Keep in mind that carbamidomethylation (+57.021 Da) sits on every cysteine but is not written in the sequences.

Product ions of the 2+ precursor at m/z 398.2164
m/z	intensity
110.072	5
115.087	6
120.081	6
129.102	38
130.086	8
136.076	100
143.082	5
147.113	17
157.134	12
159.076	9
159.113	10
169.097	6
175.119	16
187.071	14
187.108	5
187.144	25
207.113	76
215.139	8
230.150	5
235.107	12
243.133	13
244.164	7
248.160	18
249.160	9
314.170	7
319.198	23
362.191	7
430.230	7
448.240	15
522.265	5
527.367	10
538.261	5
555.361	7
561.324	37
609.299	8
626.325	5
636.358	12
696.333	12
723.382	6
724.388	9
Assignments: 147.113 y1+, 248.160 y2+, 319.198 y3+, 448.240 y4+, 561.324 y5+, 724.388 y6+, 235.107 b2+, 129.102 y1-H2O+, 130.086 y1-NH3+, 230.150 y2-H2O+, 430.230 y4-H2O+, 207.113 a2+, 215.139 int. LE-CO, 243.133 int. LE, 314.170 int. LEA, 136.076 imm. Y
Peptide call: AYLEATK
Match confidence: firm
Matched intensity: 65%
Cleavages seen: 6 of 6
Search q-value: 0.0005
Protein match: Flagellar radial spoke protein 1 (RSP1, Q27YU0)
Protein's organism: Chlamydomonas reinhardtii
Neutral mass: 794.418 Da
Order not fixed by the main ion series: none

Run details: Biological source: Chlamydomonas reinhardtii. Sample conditions: strain: 21gr (CC-1690, mt+); genotype: wild type; material: cilia. Cleavage enzyme: trypsin. Run on Q Exactive HF, fragmented with HCD.